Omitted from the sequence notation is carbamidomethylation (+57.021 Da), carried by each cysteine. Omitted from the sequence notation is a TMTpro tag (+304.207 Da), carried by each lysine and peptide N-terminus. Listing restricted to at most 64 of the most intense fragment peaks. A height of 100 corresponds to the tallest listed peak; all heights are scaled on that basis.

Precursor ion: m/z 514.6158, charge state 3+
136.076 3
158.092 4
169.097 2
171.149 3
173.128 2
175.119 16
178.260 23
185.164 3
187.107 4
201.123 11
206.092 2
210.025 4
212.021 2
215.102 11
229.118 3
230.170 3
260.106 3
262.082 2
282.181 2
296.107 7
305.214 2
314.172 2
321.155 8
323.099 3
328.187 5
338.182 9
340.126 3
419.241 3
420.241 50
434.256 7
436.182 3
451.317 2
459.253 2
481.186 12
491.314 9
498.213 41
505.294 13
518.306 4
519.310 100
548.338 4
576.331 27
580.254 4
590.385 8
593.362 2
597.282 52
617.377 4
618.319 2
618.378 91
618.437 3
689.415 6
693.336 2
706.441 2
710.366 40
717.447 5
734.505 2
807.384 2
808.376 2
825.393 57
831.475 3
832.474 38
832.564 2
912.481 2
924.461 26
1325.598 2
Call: DVVVDLVCYR (99%)
Modified residues: only the fixed ones
Calculated mass: 1540.8244 Da
Precursor error: +0.8 ppm
Share of listed intensity explained: 80%
Measured neutral mass: 1540.826 Da
Residues whose order the peaks leave open: none
Ions assigned: 136.08: Y immonium; 158.09: y1-NH3; 175.12: y1; 187.11: internal VD-CO; 201.12: internal DL-CO; 215.10: internal VD; 229.12: internal DL; 260.11: internal VC; 305.21: tag ion; 314.17: internal VVD; 321.16: y2-NH3; 328.19: internal VDL; 338.18: y2; 420.24: b1; 481.19: y3-NH3; 491.31: a2; 498.21: y3; 519.31: b2; 580.25: y4-NH3; 590.39: a3; 597.28: y4; 618.38: b3; 693.34: y5-NH3; 710.37: y5; 717.45: b4; 807.38: y6-H2O; 825.39: y6; 832.47: b5; 924.46: y7

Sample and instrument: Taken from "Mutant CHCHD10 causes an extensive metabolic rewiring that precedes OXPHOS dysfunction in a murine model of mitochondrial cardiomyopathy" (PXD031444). The biological material was derived from Mus musculus. Experimental condition: material: heart. Digested with trypsin. The instrument was Orbitrap Fusion Lumos, and the fragmentation method was HCD.